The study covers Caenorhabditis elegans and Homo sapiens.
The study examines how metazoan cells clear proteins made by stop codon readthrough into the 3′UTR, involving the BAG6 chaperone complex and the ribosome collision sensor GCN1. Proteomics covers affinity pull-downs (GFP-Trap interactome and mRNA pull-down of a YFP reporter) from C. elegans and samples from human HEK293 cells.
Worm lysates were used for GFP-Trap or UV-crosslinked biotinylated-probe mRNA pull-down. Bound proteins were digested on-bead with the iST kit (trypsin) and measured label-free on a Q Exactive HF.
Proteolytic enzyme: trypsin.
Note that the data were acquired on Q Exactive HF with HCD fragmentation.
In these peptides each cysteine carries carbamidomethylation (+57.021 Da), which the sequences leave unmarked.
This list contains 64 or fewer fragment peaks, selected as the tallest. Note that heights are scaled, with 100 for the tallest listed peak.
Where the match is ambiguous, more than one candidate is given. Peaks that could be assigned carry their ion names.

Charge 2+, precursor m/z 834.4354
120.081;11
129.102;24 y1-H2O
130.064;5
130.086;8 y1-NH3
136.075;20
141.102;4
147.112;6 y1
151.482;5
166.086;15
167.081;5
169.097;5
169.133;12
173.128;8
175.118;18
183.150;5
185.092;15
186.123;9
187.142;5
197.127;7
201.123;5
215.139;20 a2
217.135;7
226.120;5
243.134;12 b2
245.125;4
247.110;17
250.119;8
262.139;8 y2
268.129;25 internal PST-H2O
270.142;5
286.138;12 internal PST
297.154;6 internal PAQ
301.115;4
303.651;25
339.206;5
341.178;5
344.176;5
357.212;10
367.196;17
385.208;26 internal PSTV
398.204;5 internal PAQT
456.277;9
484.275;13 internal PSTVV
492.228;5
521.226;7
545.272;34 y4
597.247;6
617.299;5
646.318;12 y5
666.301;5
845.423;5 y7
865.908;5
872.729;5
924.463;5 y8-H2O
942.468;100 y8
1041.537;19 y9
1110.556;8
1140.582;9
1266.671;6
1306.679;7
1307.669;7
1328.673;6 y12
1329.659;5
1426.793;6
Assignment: IEPSTVVPAQTPWDK, probability 0.99
PTMs: none
Elemental formula: C76H118N18O24
Share of listed intensity explained: 49%
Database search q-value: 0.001
Protein's organism: Homo sapiens